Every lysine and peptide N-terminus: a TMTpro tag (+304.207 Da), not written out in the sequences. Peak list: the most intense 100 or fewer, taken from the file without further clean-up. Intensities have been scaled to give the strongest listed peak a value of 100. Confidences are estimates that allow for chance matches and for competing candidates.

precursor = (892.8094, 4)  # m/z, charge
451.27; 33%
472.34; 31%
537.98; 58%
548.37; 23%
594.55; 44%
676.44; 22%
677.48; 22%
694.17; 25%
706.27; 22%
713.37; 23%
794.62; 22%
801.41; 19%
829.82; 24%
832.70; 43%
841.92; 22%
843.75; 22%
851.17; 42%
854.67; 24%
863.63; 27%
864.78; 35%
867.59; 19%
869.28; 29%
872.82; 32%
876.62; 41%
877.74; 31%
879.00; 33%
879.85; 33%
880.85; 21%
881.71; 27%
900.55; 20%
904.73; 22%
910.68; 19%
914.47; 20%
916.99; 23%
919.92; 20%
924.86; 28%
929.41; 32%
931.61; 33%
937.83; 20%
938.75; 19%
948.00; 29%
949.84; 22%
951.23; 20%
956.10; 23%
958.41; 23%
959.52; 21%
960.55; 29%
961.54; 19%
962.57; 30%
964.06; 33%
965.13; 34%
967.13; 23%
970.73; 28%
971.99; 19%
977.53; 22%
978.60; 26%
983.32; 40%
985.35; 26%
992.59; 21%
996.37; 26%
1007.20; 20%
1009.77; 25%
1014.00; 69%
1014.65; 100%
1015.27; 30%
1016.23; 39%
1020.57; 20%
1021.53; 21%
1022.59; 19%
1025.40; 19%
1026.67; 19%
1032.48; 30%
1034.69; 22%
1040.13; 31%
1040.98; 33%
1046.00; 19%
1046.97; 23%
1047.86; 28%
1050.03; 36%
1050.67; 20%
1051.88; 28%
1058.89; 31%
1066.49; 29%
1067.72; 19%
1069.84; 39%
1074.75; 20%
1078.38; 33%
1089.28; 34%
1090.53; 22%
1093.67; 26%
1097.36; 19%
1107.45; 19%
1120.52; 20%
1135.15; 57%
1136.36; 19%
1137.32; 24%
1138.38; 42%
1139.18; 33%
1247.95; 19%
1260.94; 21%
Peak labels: 451.27 [y1]; 1014.00 [y12(2+)]; 1078.38 [y13(2+)]; 1135.15 [y14(2+)]; 1074.75 [b7]; 876.62 [b13(2+)]; 1040.98 [b16(2+)]; 1097.36 [b17(2+)]; 794.62 [y8(2+) or y15(3+)]; 1247.95 [y5 or y16(2+)]
First choice: QISQSILLLLQPLQTVIQKLHNK
Assignment confidence: 90%
Could also be: -
Mods: only the fixed ones
Formula: C145[13C]21H286N36[15N]6O42
Monoisotopic mass: 3567.2061 Da
Intensity explained: 12%
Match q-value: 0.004
Organism: Homo sapiens
Neutral mass: 3567.208 Da
Residues the ladder does not order: Q1-L7, P12-L13, Q14-V16, Q18-N22

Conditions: Sampled organism(s): Homo sapiens. HEK293T cells were subjected to Torin1 treatment or withdrawal of single amino acids, and newly synthesized proteins were labelled with azidohomoalanine, enriched on streptavidin and quantified by TMTpro 16plex. Experimental condition: strain: HEK293T; material: cultured cells; extract: AHA-labelled newly synthesized proteins, streptavidin enrichment. Proteolysis was carried out with trypsin. MS/MS on Orbitrap Fusion Lumos, fragmentation by CID. Fragment tolerance: 0.5 m/z.